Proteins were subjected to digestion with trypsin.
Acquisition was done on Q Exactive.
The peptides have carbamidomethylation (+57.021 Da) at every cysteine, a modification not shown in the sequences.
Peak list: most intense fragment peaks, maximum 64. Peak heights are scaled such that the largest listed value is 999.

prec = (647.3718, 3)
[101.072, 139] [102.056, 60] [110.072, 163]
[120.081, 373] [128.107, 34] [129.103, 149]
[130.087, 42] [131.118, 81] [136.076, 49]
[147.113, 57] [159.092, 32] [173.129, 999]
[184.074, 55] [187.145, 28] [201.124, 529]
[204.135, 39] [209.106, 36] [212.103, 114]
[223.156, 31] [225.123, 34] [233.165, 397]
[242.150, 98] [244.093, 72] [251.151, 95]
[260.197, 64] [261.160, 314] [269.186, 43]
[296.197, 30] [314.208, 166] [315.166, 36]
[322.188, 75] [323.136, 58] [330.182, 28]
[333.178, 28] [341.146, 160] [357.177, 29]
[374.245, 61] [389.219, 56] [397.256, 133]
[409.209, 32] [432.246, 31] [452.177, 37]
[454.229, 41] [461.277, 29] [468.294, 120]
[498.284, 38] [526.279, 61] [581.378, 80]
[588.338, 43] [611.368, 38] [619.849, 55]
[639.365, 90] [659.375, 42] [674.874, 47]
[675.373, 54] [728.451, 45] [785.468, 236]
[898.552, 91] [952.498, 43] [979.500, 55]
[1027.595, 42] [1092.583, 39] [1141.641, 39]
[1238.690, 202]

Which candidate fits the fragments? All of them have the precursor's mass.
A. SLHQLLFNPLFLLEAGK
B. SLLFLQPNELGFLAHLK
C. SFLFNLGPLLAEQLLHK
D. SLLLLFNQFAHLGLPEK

Option B: SLLFLQPNELGFLAHLK. Ion matches (b and y): 3 for A, 15 for B, 2 for C and 3 for D.

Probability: 0.99
Assigned peaks: immonium Q = 101.072; immonium E = 102.056; immonium H = 110.072; immonium F = 120.081; y_1-H2O+ = 129.103; y_1-NH3+ = 130.087; y_1+ = 147.113; a_2+ = 173.129; b_2+ = 201.124; int(PN) = 212.103; int(HL-CO) = 223.156; int(LF-CO) = 233.165; int(LQ) = 242.150; int(NE) = 244.093; int(HL) = 251.151; y_2+ = 260.197; int(LF) = 261.160; b_3-H2O+ = 296.197; b_3+ = 314.208; int(LAH) = 322.188; int(PNE-H2O) = 323.136; int(PNE) = 341.146; int(NEL) = 357.177; int(LLF) = 374.245; int(FLQ) = 389.219; y_3+ = 397.256; int(PNEL) = 454.229; b_4+ = 461.277; y_4+ = 468.294; y_5+ = 581.378; y_11++ = 619.849; y_12-H2O++ = 674.874; y_12-H2O++ iso1 = 675.373; y_6+ = 728.451; y_7+ = 785.468; y_8+ = 898.552; y_9+ = 1027.595; y_10+ = 1141.641; y_11+ = 1238.690